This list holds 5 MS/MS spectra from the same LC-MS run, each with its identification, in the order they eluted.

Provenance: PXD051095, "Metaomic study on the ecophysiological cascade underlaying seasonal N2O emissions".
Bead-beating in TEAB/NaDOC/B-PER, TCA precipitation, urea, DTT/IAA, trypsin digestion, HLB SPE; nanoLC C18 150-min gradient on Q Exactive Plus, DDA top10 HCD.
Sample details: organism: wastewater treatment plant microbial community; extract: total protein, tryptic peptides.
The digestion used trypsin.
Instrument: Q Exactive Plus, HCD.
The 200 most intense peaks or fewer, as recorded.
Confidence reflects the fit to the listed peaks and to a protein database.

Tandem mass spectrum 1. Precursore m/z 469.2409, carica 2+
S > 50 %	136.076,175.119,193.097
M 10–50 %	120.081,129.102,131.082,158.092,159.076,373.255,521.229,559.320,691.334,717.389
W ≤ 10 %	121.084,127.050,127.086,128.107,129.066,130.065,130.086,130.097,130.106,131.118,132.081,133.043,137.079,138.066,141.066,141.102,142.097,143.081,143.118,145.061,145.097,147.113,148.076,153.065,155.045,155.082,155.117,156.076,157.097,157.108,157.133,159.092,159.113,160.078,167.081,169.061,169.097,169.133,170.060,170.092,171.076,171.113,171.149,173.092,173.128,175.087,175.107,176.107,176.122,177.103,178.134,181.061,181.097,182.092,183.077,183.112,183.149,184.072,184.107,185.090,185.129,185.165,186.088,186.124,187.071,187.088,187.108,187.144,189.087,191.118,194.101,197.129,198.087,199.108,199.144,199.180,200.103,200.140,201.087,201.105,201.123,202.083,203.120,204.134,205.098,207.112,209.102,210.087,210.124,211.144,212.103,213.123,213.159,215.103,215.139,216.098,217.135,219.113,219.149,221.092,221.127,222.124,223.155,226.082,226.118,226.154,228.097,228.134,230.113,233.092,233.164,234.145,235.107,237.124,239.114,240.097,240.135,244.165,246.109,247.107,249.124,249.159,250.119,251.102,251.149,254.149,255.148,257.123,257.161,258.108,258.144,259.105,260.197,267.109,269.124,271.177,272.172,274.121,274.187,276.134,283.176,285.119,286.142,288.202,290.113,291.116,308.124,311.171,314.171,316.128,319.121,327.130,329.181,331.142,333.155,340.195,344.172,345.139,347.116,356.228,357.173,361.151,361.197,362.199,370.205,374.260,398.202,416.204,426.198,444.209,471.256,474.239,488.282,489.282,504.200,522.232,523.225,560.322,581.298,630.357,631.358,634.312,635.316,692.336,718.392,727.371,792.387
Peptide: GYSAADVVR (near certain, 99%)
Mods: none
Formula: C40H64N12O14
Matched intensity: 49%
Peak labels:
- internal SA-CO, 131.082
- imm(Y), 136.076
- imm(Y) M+1, 137.079
- internal SA-H2O, 141.066
- internal AA, 143.081
- y(1)-H2O+, 157.108
- y(1)-NH3+, 158.092
- internal SA, 159.076
- internal SA M+1, 160.078
- internal VV-CO, 171.149
- y(1)+, 175.119
- y(1)+ M+1, 176.122
- internal AD, 187.071
- internal DV-CO, 187.108
- a(2)+, 193.097
- a(2)+ M+1, 194.101
- internal VV, 199.144
- internal SAA-H2O, 212.103
- internal DV, 215.103
- b(2)+, 221.092
- internal SAA, 230.113
- internal YS-H2O, 233.092
- internal YS, 251.102
- y(2)-NH3+, 257.161
- internal AAD, 258.108
- y(2)+, 274.187
- internal ADV, 286.142
- b(3)-H2O+, 290.113
- b(3)-H2O+ M+1, 291.116
- b(3)+, 308.124
- internal DVV, 314.171
- internal SAAD, 345.139
- y(3)-NH3+, 356.228
- b(4)-H2O+, 361.151
- y(3)+, 373.255
- y(3)+ M+1, 374.260
- y(4)-NH3+, 471.256
- y(4)+, 488.282
- y(4)+ M+1, 489.282
- y(5)+, 559.320
- y(5)+ M+1, 560.322
- y(6)+, 630.357
- y(6)+ M+1, 631.358
- y(7)+, 717.389
- y(7)+ M+1, 718.392

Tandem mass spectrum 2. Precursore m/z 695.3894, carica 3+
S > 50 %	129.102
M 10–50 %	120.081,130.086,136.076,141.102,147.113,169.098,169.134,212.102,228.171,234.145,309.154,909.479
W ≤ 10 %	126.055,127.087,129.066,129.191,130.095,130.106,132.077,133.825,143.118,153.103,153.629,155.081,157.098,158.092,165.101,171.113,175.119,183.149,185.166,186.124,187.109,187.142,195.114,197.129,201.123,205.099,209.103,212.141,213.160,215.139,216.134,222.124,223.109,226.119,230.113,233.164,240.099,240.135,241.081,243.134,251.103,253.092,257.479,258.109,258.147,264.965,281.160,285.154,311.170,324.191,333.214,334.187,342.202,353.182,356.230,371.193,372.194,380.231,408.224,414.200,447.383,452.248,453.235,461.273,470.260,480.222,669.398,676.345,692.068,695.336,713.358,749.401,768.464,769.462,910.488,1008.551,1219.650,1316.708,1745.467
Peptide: VKQELVAPPNVPVHDQVSK (near certain, 99%)
Mods: none
Formula: C93H154N26O28
Matched intensity: 52%
Peak labels:
- y(1)-H2O+, 129.102
- y(1)-NH3+, 130.086
- y(1)+, 147.113
- y(2)-H2O+, 216.134
- b(2)+, 228.171
- y(2)+, 234.145
- internal PPN, 309.154
- internal PNV, 311.170
- internal ELV-H2O, 324.191
- y(3)+, 333.214
- internal PVH, 334.187
- internal ELV, 342.202
- internal QEL-H2O, 353.182
- b(3)+, 356.230
- internal QEL, 371.193
- internal QEL M+1, 372.194
- internal PPNV, 408.224
- y(4)+, 461.273
- internal QELV, 470.260
- internal VHDQ, 480.222
- internal PVHDQV, 676.345
- y(6)+, 713.358
- b(7)+, 768.464
- b(7)+ M+1, 769.462
- y(8)+, 909.479
- y(8)+ M+1, 910.488
- y(9)+, 1008.551
- y(11)+, 1219.650
- y(12)+, 1316.708

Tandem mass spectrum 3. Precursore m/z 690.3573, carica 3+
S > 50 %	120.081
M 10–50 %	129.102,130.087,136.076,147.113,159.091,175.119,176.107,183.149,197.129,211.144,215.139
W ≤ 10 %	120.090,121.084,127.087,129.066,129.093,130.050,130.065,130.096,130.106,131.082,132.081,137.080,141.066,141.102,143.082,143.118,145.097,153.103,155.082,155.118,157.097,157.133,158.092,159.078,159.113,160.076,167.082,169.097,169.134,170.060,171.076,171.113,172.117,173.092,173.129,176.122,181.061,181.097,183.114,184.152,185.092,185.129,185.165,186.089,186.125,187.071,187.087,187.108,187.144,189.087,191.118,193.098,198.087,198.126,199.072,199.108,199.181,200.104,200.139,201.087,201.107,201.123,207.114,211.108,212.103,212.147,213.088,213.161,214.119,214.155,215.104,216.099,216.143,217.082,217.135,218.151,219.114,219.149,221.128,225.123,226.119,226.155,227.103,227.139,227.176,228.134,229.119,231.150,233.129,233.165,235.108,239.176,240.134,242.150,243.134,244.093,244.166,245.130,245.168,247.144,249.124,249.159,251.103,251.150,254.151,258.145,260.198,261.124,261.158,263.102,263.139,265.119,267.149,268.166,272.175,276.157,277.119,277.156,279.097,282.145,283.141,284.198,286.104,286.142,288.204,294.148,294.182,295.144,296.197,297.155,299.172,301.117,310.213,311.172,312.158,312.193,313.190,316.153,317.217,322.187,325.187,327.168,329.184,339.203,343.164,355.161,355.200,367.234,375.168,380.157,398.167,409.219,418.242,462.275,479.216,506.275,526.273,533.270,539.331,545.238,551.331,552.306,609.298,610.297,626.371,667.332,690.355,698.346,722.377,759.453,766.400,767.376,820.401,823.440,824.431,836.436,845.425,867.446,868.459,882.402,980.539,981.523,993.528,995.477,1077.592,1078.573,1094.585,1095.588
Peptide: TAKPGQDFFPLTVDYIEK (very likely, 90%)
Mods: none
Formula: C97H145N21O29
Matched intensity: 35%
Peak labels:
- imm(F), 120.081
- imm(F) M+1, 121.084
- y(1)-H2O+, 129.102
- y(1)-NH3+, 130.087
- imm(Y), 136.076
- imm(Y) M+1, 137.080
- a(2)+, 145.097
- y(1)+, 147.113
- b(2)-H2O+, 155.082
- b(2)+, 173.092
- b(5)++, 228.134
- y(2)-H2O+, 258.145
- y(2)+, 276.157
- internal PGQ, 283.141
- internal PLT-H2O, 294.182
- internal PLT, 312.193
- internal TVD, 316.153
- internal PGQD, 398.167
- internal TVDY, 479.216
- internal PGQDF, 545.238
- y(4)+, 552.306
- y(5)+, 667.332
- prec+++, 690.355
- b(7)+, 698.346
- y(6)+, 766.400
- b(8)+, 845.425
- y(7)+, 867.446
- y(8)+, 980.539
- y(9)+, 1077.592

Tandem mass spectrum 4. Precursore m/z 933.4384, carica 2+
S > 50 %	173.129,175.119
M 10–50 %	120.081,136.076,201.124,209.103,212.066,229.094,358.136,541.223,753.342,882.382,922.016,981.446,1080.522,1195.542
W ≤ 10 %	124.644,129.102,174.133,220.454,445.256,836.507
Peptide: SLNNELDVVEGMQFDR (very likely, 90%)
Mods: none
Formula: C78H124N22O29S
Matched intensity: 78%
Peak labels:
- imm(F), 120.081
- a(2)+, 173.129
- a(2)+ M+1, 174.133
- y(1)+, 175.119
- b(2)+, 201.124
- internal NN, 229.094
- internal NNE, 358.136
- b(5)-NH3+, 541.223
- y(6)+, 753.342
- y(7)+, 882.382
- y(8)+, 981.446
- y(9)+, 1080.522
- y(10)+, 1195.542

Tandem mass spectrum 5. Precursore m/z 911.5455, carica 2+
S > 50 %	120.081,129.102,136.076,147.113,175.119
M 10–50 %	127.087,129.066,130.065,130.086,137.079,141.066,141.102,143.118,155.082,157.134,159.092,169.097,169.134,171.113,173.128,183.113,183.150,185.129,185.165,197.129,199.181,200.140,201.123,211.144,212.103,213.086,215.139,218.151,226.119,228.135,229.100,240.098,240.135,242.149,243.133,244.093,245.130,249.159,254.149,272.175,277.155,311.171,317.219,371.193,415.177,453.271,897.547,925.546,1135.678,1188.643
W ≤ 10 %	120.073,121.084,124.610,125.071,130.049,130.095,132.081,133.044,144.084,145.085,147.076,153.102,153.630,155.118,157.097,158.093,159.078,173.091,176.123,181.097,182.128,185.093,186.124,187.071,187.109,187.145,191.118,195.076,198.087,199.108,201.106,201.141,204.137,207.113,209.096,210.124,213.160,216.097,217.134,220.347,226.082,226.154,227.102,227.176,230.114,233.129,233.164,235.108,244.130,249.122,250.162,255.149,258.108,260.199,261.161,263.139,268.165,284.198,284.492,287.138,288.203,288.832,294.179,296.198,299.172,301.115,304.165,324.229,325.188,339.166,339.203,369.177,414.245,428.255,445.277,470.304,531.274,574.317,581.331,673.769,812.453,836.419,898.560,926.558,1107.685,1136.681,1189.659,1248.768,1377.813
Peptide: ISNIRDLLPILEQVAK (near certain, 99%)
Mods: none
Formula: C82H144N22O24
Matched intensity: 24%
Peak labels:
- y(1)-H2O+, 129.102
- y(1)-NH3+, 130.086
- y(1)+, 147.113
- a(2)+, 173.128
- b(2)-H2O+, 183.113
- y(2)-H2O+, 200.140
- b(2)+, 201.123
- y(2)-H2O+ M+1, 201.141
- y(2)+, 218.151
- y(3)+, 317.219
- b(4)+, 428.255
- y(4)+, 445.277
- y(5)+, 574.317
- b(7)+, 812.453
- y(8)+, 897.547
- b(8)+, 925.546
- b(8)+ M+1, 926.558
- a(10)+, 1107.685
- b(10)+, 1135.678
- b(10)+ M+1, 1136.681
- b(11)+, 1248.768
- b(12)+, 1377.813